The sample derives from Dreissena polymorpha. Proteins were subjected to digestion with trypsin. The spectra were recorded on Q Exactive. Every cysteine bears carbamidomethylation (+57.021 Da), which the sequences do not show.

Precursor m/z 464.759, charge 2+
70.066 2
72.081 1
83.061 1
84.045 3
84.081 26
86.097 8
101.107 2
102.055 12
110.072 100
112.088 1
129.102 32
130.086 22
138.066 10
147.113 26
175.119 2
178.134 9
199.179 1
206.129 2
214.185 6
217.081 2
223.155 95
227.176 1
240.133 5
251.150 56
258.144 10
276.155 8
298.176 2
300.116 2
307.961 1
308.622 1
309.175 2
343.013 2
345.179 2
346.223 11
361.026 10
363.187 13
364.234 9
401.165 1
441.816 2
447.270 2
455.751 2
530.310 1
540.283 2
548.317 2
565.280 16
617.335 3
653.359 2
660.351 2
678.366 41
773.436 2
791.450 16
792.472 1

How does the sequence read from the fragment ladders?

Converting the precursor at m/z 464.759 (2+) to neutral mass gives 927.503 Da.

Stepping through the y ions from the C-terminus, beginning from water plus a proton (19.018):
y1 147.113: +128.095 = K
y2 276.155: +129.042 = E
y3 363.187: +87.032 = S
y5 565.280: +202.093 = a gap consistent with A + M, or T + T
y6 678.366: +113.086 = L/I
y7 791.450: +113.084 = L/I
Difference between MH+ and the last y ion: 137.06 = H

b series, reading in from the N-terminus, initial value a proton (1.007):
b2 251.150: +250.143 = a gap consistent with H + L/I
b3 364.234: +113.084 = L/I
b ion 653.359: +289.125 = a gap of unknown composition
What remains between the final b ion and the whole peptide (MH+, less water)? 257.14 = a gap consistent with E + K, or R + T

That gives HLL{202.093}SEK; these steps do not settle the rest. I and L are not distinguished.

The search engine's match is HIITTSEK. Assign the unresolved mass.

202.093: TT, 202.095 by calculation
The peptide's calculated mass is 927.503 Da.

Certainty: very strong, 99%
Ions assigned: immonium E-H2O 84.045, immonium K-NH3 84.081, immonium L/I 86.097, immonium K 101.107, immonium E 102.055, immonium H 110.072, y1-H2O+ 129.102, y1-NH3+ 130.086, y1+ 147.113, internal-II-CO 199.179, internal-SE 217.081, a2+ 223.155, internal-II 227.176, b2+ 251.150, y2-H2O+ 258.144, y2+ 276.155, y3-H2O+ 345.179, b3-H2O+ 346.223, y3+ 363.187, b3+ 364.234, b4-H2O+ 447.270, parent-H2O++ 455.751, b5-H2O+ 548.317, y5+ 565.280, b6+ 653.359, y6-H2O+ 660.351, y6+ 678.366, y7-H2O+ 773.436, y7+ 791.450